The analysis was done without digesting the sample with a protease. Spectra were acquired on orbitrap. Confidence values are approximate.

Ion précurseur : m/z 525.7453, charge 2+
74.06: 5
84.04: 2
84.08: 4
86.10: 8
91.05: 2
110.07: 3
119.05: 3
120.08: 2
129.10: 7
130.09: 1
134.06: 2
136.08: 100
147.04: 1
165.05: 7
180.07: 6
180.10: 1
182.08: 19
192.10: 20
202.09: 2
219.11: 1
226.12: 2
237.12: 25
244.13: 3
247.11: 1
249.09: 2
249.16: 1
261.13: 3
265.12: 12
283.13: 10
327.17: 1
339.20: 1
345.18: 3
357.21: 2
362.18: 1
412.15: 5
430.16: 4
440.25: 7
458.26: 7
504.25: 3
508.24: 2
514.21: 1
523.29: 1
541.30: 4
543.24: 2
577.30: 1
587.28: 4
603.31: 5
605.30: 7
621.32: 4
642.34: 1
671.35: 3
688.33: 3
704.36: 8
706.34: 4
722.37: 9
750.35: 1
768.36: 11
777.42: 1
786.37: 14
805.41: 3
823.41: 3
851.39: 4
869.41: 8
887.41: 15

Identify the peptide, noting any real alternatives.
YTDKIM[+15.9949]TY [secure, 99%]

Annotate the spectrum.
* 136.08 = imm(Y)
* 237.12 = a2
* 182.08 = y1
* 887.41 = y7
* 786.37 = y6
* 265.12 = b2
* 768.36 = b6
* 283.13 = y2
* 722.37 = y6-CH4SO
* 86.10 = imm(L/I)
* 704.36 = b6-CH4SO
* 869.41 = b7
* 458.26 = int TDKI
* 603.31 = b5-H2O
* 74.06 = imm(T)
* 412.15 = y3-H2O
* 621.32 = b5
* 851.39 = b7-H2O
* 84.08 = imm(K-NH3)
* 430.16 = y3
* 244.13 = int DK
* 823.41 = y7-CH4SO
* 504.25 = int DKIM[+15.9949]
* 805.41 = b7-CH4SO
* 345.18 = int TDK
* 671.35 = y5
* 261.13 = int IM[+15.9949]
* 249.09 = int M[+15.9949]T
* 508.24 = b4
* 357.21 = int DKI
* 543.24 = y4
* 327.17 = y5-H2O++
* 247.11 = b2-H2O
* 362.18 = int IM[+15.9949]T
* 750.35 = b6-H2O

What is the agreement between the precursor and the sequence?
Since the calculated m/z is 525.7443, the error works out to +2.0 ppm.